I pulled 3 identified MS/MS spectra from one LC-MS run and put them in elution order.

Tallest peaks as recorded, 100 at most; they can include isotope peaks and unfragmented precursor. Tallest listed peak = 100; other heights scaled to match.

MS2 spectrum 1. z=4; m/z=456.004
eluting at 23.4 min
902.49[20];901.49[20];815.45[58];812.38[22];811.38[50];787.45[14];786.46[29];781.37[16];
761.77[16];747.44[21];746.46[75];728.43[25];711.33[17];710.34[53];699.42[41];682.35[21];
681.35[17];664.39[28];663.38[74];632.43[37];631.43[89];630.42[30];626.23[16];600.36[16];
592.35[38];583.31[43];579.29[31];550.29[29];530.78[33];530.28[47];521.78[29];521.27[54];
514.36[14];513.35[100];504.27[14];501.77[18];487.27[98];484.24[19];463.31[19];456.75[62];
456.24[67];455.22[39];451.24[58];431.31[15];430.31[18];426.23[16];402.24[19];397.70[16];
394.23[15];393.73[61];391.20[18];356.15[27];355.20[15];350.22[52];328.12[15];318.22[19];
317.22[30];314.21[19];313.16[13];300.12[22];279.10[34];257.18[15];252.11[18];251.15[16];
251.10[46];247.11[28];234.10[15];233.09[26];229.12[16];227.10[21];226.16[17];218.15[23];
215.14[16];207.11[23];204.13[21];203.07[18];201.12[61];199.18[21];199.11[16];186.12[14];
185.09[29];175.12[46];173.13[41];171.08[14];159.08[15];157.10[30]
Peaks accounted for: 175.12: y(1) +R, 513.35: y(4) +PLK, 257.18: y(4)^2+, 699.42: y(6) +GE, 786.46: y(7) +S, 393.73: y(7)^2+, 901.49: y(8) +D, 451.24: y(8)^2+, 501.77: y(9)^2+ +T, 530.28: y(10)^2+ +G, 350.22: b(3) +LVH, 463.31: b(4) +I, 592.35: b(5) +E, 663.38: b(6) +A, 521.27: y(10)-18^2+, 815.45: b(16)-17^2+, 394.23: y(7)^2+ iso1, 514.36: y(4) iso1, 521.78: y(10)-18^2+ iso1, 530.78: y(10)^2+ iso1, 664.39: b(6) iso1, 902.49: y(8) iso1
Proposed sequence: LVHIEAVGTDSGEPLKR
Est. probability: 0.99
Competing matches: -
Precursor neutral mass: 1819.987 Da

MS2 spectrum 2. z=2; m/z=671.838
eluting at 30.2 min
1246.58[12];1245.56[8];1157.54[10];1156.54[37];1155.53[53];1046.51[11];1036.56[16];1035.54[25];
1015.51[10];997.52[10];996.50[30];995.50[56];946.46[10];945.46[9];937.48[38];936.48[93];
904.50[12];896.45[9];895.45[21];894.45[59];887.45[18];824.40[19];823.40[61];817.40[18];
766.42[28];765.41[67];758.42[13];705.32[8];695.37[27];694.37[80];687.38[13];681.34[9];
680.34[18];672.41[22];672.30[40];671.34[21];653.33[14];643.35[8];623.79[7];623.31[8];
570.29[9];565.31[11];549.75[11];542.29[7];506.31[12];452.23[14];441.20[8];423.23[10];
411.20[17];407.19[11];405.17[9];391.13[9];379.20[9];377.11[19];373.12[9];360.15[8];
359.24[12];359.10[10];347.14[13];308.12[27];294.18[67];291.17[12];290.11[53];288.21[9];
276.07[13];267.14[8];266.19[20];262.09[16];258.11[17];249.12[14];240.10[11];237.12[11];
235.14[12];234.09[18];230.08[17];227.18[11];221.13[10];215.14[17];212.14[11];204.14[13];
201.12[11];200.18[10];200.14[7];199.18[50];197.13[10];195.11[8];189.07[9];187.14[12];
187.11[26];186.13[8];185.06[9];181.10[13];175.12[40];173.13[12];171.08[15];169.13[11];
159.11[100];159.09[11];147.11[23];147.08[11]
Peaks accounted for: 175.12: y(1) +R, 452.23: y(3) +YN, 565.31: y(4) +L, 823.40: y(6) +EE, 936.48: y(7) +I, 1035.54: y(8) +V, 308.12: b(3) +GSY, 407.19: b(4) +V, 290.11: b(3)-18, 379.20: a(4), 824.40: y(6) iso1, 937.48: y(7) iso1
Proposed sequence: GSYVIEELYNR
Est. probability: 0.99
Competing matches: -
Precursor neutral mass: 1341.661 Da
Likely interfering peptide: IIC(cam)DTYGGWGAHGGGAFSGK, 3+, precursor 670.98. Ions: 147.11: y(1), 204.14: y(2), 227.18: b(2), 291.17: y(3), 680.34: y(8), 817.40: y(9), 945.46: y(11)

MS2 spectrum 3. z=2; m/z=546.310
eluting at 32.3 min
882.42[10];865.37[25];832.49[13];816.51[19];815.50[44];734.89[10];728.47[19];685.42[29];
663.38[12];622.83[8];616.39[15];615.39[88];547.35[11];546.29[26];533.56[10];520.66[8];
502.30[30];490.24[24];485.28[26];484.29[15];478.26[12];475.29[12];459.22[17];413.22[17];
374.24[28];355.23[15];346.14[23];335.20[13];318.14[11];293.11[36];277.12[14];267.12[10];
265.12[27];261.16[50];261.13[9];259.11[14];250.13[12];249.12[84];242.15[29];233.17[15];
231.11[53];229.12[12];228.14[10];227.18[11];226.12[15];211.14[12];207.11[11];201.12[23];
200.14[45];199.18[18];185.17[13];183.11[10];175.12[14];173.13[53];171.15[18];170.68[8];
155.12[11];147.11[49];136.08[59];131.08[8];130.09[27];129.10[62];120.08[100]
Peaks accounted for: 147.11: y(1) +K, 261.16: y(2) +N, 374.24: y(3) +L, 502.30: y(4) +Q, 615.39: y(5) +I, 728.47: y(6) +I, 815.50: y(7) +S, 277.12: b(2) +EF, 129.10: y(1)-18, 130.09: y(1)-17, 484.29: y(4)-18, 485.28: y(4)-17, 259.11: b(2)-18, 346.14: b(3)-18, 459.22: b(4)-18, 249.12: a(2), 173.13: internal SI-28, 183.11: internal SI-18, 199.18: internal II-28, 200.14: internal LN-28, 201.12: internal SI, 227.18: internal II, 228.14: internal LN, 242.15: internal IQ, 355.23: internal IIQ, 120.08: immonium F, 250.13: a(2) iso1, 616.39: y(5) iso1, 816.51: y(7) iso1
Proposed sequence: EFSIIQLNK
Est. probability: 0.99
Competing matches: -
Precursor neutral mass: 1090.605 Da

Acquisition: Proteins were subjected to digestion with trypsin. Note that fragmentation was by HCD.